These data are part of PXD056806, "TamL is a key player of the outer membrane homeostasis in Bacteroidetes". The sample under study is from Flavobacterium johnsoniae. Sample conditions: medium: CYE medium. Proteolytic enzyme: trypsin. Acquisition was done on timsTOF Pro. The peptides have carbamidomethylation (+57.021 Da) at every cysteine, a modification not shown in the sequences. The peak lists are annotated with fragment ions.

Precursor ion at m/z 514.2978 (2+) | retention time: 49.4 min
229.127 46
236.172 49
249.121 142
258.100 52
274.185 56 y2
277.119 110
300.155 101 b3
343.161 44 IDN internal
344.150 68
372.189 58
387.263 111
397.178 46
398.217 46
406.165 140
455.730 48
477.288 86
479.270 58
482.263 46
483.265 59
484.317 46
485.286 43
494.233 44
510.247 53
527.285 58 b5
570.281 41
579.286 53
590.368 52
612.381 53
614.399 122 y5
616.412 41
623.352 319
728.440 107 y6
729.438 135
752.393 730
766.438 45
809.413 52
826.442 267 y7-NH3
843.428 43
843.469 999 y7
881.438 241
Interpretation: AIDNLNIVR - 99%
PTMs: none
Molecular formula: C44H78N14O14
Monoisotopic mass: 1026.5822 Da
Mass error: -1.1 ppm
Matched intensity: 36%
Bonds covered: 5 of 8